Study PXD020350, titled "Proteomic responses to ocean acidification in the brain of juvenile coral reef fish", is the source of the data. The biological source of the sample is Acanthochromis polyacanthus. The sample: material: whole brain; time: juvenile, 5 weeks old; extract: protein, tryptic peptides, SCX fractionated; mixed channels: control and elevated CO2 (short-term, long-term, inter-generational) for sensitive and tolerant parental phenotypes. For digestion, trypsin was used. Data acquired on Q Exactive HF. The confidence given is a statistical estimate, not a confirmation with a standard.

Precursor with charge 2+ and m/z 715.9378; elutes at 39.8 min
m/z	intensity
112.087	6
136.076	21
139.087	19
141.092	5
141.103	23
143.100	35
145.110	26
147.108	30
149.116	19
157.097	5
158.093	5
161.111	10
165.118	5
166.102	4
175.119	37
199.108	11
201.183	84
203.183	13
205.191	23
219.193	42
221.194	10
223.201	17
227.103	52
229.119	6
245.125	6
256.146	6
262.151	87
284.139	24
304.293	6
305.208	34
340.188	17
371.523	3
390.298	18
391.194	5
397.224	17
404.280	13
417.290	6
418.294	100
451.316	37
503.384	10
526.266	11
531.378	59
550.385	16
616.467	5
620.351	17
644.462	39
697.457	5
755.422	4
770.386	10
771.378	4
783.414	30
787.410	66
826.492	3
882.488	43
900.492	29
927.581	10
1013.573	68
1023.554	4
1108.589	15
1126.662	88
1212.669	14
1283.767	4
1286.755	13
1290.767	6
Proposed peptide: [iTRAQ8plex]-LLLPWLESR (prob. 0.99)
Modifications: an iTRAQ 8-plex tag on the N-terminus; Chemical formula: C61[13C]7H111N16[15N]O16; Theoretical neutral mass: 1429.8600 Da; Precursor neutral mass: 1429.861 Da
Interpreted peaks:
112.087	6	imm(R-NH3)
136.076	21	unknown
139.087	19	unknown
141.092	5	unknown
141.103	23	unknown
143.100	35	unknown
145.110	26	unknown
147.108	30	unknown
149.116	19	unknown
157.097	5	unknown
158.093	5	y1-NH3+
161.111	10	unknown
165.118	5	unknown
166.102	4	unknown
175.119	37	y1+
199.108	11	unknown
201.183	84	unknown
203.183	13	unknown
205.191	23	unknown
219.193	42	unknown
221.194	10	unknown
223.201	17	unknown
227.103	52	unknown
229.119	6	unknown
245.125	6	y2-NH3+
256.146	6	PW-CO internal
262.151	87	y2+
284.139	24	PW internal
304.293	6	unknown
305.208	34	unknown
340.188	17	unknown
371.523	3	unknown
390.298	18	a1+
391.194	5	y3+
397.224	17	LPW internal
404.280	13	unknown
417.290	6	unknown
418.294	100	b1+
451.316	37	unknown
503.384	10	a2+
526.266	11	PWLE internal
531.378	59	b2+
550.385	16	unknown
616.467	5	a3+
620.351	17	unknown
644.462	39	b3+
697.457	5	unknown
755.422	4	unknown
770.386	10	y6-NH3+
771.378	4	unknown
783.414	30	unknown
787.410	66	y6+
826.492	3	unknown
882.488	43	y7-H2O+
900.492	29	y7+
927.581	10	b5+
1013.573	68	y8+
1023.554	4	unknown
1108.589	15	unknown
1126.662	88	unknown
1212.669	14	unknown
1283.767	4	unknown
1286.755	13	unknown
1290.767	6	unknown